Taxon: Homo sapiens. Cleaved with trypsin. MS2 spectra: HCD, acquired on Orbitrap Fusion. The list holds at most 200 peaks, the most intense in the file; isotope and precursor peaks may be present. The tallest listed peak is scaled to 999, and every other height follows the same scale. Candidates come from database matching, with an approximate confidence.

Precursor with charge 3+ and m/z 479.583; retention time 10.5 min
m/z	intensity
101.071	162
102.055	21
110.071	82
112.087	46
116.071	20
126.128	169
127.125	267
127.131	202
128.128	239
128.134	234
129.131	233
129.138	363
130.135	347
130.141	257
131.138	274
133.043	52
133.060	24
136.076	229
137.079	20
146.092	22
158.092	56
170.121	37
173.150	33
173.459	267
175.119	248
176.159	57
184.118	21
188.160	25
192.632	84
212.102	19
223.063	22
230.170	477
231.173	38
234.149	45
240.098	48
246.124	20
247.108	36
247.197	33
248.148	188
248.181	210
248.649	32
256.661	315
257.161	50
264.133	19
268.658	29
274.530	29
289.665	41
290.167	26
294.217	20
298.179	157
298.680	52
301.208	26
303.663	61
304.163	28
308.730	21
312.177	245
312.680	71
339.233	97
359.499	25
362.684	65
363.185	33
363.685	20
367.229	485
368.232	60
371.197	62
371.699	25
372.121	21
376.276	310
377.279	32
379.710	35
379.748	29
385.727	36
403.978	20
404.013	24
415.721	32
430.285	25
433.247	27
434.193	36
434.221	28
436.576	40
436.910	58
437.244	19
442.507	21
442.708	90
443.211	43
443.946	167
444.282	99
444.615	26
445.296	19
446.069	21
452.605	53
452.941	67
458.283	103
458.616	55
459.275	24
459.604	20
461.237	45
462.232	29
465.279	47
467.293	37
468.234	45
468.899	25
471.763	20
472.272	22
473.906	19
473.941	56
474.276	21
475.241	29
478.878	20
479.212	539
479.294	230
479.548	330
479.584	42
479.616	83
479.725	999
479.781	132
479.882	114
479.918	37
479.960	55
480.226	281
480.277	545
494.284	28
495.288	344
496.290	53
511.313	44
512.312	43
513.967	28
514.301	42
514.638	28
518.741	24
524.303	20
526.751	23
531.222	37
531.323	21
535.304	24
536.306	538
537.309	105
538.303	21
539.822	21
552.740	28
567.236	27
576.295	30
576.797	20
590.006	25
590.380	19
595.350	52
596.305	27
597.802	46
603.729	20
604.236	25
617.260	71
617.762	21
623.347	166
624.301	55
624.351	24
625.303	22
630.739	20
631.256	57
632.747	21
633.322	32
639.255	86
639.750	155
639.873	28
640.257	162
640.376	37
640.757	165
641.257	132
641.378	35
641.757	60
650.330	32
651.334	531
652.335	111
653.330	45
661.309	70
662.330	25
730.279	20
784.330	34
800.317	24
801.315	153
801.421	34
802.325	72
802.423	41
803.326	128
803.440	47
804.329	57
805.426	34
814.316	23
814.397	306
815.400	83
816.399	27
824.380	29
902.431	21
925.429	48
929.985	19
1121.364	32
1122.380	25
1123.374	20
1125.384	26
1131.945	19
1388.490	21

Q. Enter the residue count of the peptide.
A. Residue count: 7.

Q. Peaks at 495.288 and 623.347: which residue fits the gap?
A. The distance between the peaks is 128.059, which fits the residue mass of glutamine (Q), 128.059.

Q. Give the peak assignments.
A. 376.276 y1 +K[TMT6plex], 536.306 y2 +C[Carbamidomethyl], 268.658 y2++, 651.334 y3 +D, 814.397 y4 +Y, 367.229 b1 +[TMT6plex]-H, 184.118 b1++, 495.288 b2 +Q, 248.148 b2++, 623.347 b3 +Q, 312.177 b3++, 633.322 y3-H2O, 925.429 y5-NH3, 526.751 y6-H2O++, 303.663 b3-NH3++, 442.708 b5-NH3++, 339.233 a1, 467.293 a2, 595.350 a3, 473.906 precursor-NH3+++, 479.584 precursor+++, 101.071 immonium Q, 110.071 immonium H, 133.043 immonium C(cam), 136.076 immonium Y, 230.170 cleaved tag, 126.128 reporter ion, 127.125 reporter ion, 127.131 reporter ion, 128.128 reporter ion, 128.134 reporter ion, 129.131 reporter ion, 129.138 reporter ion, 130.135 reporter ion, 130.141 reporter ion, 131.138 reporter ion, 137.079 immonium Y iso1, 231.173 cleaved tag iso1, 248.649 b2++ iso1, 304.163 b3-NH3++ iso1, 312.680 b3++ iso1, 368.232 b1 iso1, 377.279 y1 iso1, 443.211 b5-NH3++ iso1, 496.290 b2 iso1, 537.309 y2 iso1, 624.351 b3 iso1, 652.335 y3 iso1, 815.400 y4 iso1, 816.399 y4 iso2

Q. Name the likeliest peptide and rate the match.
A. [TMT6plex]-HQQYDC[Carbamidomethyl]K[TMT6plex] [99%]

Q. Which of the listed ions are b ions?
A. b1, b2 and b3.